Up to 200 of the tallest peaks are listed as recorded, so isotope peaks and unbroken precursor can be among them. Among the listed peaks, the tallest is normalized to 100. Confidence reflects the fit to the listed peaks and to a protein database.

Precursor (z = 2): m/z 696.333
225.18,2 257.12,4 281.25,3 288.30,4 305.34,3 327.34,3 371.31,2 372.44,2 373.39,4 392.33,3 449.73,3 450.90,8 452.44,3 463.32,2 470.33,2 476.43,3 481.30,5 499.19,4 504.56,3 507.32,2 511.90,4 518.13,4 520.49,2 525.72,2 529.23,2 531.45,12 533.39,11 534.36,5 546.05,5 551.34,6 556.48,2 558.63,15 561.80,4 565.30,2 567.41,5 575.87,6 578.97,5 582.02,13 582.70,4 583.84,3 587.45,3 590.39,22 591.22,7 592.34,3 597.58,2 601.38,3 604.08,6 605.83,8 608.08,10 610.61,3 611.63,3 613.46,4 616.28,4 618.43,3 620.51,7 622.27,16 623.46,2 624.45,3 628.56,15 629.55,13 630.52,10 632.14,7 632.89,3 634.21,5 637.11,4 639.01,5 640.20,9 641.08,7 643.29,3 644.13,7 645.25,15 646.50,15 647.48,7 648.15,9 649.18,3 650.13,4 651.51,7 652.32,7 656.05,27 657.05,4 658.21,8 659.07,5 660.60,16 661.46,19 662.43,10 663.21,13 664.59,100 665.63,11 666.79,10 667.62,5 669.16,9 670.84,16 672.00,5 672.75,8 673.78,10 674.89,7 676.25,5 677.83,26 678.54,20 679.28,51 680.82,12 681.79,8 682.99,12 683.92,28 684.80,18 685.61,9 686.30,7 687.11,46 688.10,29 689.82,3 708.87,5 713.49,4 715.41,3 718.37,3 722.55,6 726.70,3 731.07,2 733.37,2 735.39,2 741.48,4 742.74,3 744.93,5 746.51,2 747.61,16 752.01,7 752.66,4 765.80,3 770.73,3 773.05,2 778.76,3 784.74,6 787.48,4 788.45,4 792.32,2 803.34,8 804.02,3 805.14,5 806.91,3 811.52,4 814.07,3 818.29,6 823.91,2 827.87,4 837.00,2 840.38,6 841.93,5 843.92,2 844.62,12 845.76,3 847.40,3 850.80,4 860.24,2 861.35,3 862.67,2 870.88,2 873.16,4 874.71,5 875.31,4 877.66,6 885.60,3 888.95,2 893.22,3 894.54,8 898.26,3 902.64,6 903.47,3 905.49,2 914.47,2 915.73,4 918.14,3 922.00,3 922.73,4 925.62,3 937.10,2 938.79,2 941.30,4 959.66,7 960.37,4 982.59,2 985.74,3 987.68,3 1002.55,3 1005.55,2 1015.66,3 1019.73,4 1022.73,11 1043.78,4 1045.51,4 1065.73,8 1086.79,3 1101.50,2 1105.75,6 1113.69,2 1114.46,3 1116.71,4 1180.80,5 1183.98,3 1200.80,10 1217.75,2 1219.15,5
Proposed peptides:
- LVNYNHM(ox)MPTR - about even
- LVNYNHMM(ox)PTR - about even
The fragments leave the site open.
Source protein: 60S ribosomal protein L27 (SELMODRAFT_166700, D8QZM0)
Fragment matches, assuming the first:
y8 2+: 533.39
y9 2+: 590.39
p-H2O 2+: 687.11

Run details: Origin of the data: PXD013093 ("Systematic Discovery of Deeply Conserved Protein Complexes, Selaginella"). Material from Selaginella moellendorffii was analysed. Sample conditions: run type: fraction series; material: green tissue; extract: native protein extract, size exclusion chromatography; fraction: SEC fraction 06. Proteins were proteolysed with trypsin. Mass spectrometer: Orbitrap Fusion Lumos. Low-resolution MS/MS; allow 0.5 m/z on fragment masses.